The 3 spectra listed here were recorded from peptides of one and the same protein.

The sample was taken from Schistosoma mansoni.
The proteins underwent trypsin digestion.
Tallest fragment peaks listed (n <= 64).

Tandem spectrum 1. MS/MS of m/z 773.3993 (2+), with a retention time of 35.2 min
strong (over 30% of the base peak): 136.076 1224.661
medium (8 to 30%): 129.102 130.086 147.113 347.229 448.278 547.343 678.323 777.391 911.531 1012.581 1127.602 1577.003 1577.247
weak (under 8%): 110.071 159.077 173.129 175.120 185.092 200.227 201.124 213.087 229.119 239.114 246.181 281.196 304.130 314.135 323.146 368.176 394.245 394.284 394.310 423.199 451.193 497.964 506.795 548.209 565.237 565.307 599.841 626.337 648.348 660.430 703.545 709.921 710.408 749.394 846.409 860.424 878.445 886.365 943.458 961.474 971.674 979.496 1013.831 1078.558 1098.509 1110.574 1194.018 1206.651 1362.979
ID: ASYPDTHNIVTTVK
Match confidence: confident, 99%
Matched peaks:
| m/z | ion |
|---|---|
| 110.071 | imm. H |
| 129.102 | y_1-18 |
| 130.086 | y_1-17 |
| 136.076 | imm. Y |
| 147.113 | y_1 |
| 159.077 | b_2 |
| 173.129 | internal-VT-28 |
| 185.092 | internal-PD-28 |
| 201.124 | internal-VT |
| 213.087 | internal-PD |
| 239.114 | internal-TH |
| 246.181 | y_2 |
| 304.130 | b_3-18 |
| 314.135 | internal-PDT |
| 347.229 | y_3 |
| 448.278 | y_4 |
| 451.193 | internal-PDTH |
| 506.795 | y_9^2+ |
| 547.343 | y_5 |
| 565.237 | internal-PDTHN |
| 660.430 | y_6 |
| 678.323 | internal-PDTHNI |
| 886.365 | b_8 |
| 911.531 | y_8 |
| 1012.581 | y_9 |
| 1110.574 | y_10-17 |
| 1127.602 | y_10 |
| 1206.651 | y_11-18 |
| 1224.661 | y_11 |

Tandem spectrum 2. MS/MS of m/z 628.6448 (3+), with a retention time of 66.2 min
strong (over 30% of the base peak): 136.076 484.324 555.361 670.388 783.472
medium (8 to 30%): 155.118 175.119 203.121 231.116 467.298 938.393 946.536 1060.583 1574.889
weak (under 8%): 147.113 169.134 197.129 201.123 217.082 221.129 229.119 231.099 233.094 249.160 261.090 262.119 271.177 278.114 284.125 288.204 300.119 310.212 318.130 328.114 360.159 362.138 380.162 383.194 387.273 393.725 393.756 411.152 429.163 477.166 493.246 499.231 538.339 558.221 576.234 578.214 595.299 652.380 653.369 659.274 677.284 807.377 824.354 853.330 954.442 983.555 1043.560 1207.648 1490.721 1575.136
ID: VMETDTFNYLDAPVLR
Match confidence: confident, 99%
Matched peaks:
| m/z | ion |
|---|---|
| 136.076 | imm. Y |
| 169.134 | internal-PV-28 |
| 175.119 | y_1 |
| 197.129 | internal-PV |
| 201.123 | internal-LD-28 |
| 203.121 | a_2 |
| 217.082 | internal-TD |
| 229.119 | internal-LD |
| 231.099 | internal-ET |
| 231.116 | b_2 |
| 233.094 | internal-ME-28 |
| 261.090 | internal-ME |
| 262.119 | internal-FN |
| 271.177 | y_2-17 |
| 278.114 | internal-NY |
| 284.125 | internal-DAP |
| 288.204 | y_2 |
| 300.119 | internal-TDT-18 |
| 310.212 | internal-PVL |
| 318.130 | internal-TDT |
| 360.159 | b_3 |
| 362.138 | internal-MET |
| 383.194 | internal-DAPV |
| 387.273 | y_3 |
| 467.298 | y_4-17 |
| 477.166 | internal-METD |
| 484.324 | y_4 |
| 538.339 | y_5-17 |
| 555.361 | y_5 |
| 558.221 | b_5-18 |
| 576.234 | b_5 |
| 652.380 | y_6-18 |
| 653.369 | y_6-17 |
| 659.274 | b_6-18 |
| 670.388 | y_6 |
| 677.284 | b_6 |
| 783.472 | y_7 |
| 824.354 | b_7 |
| 938.393 | b_8 |
| 946.536 | y_8 |
| 1043.560 | y_9-17 |
| 1060.583 | y_9 |
| 1207.648 | y_10 |

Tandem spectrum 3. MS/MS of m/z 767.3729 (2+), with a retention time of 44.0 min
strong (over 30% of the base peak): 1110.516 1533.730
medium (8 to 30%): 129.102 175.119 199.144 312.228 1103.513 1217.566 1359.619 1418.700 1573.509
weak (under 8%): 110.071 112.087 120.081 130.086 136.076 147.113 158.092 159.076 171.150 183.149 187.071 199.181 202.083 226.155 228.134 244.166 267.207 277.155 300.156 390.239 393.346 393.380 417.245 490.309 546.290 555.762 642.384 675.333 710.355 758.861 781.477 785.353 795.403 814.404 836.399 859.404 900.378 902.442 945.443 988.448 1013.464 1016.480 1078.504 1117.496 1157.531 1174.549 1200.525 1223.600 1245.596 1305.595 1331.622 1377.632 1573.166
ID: DALNSAMREELER
Match confidence: confident, 99%
Matched peaks:
| m/z | ion |
|---|---|
| 112.087 | imm. R-17 |
| 158.092 | y_1-17 |
| 159.076 | a_2 |
| 175.119 | y_1 |
| 187.071 | b_2 |
| 300.156 | b_3 |
| 417.245 | y_3 |
| 546.290 | y_4 |
| 675.333 | y_5 |
| 758.861 | parent-17^2+ |
| 814.404 | y_6-17 |
| 859.404 | b_8 |
| 945.443 | y_7-17 |
| 988.448 | b_9 |
| 1016.480 | y_8-17 |
| 1103.513 | y_9-17 |
| 1117.496 | b_10 |
| 1217.566 | y_10-17 |
| 1331.622 | a_12 |
| 1359.619 | b_12 |
| 1418.700 | y_12 |
| 1533.730 | parent |
Likely co-fragmented peptide: VVLLPIDGSEHAER (2+, m/z 767.92): b_2 199.144, b_3 312.228, y_7 785.353, y_8 900.378, y_9 1013.464, y_10 1110.516, y_11 1223.600

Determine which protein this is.
Pyruvate dehydrogenase E1 component subunit beta (A0A3Q0KBK2).

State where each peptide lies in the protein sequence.
DALNSAMREELER (38-50), VMETDTFNYLDAPVLR (310-325), ASYPDTHNIVTTVK (342-355).

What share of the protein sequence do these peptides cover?
Sequence coverage: 43/361 residues, 12%.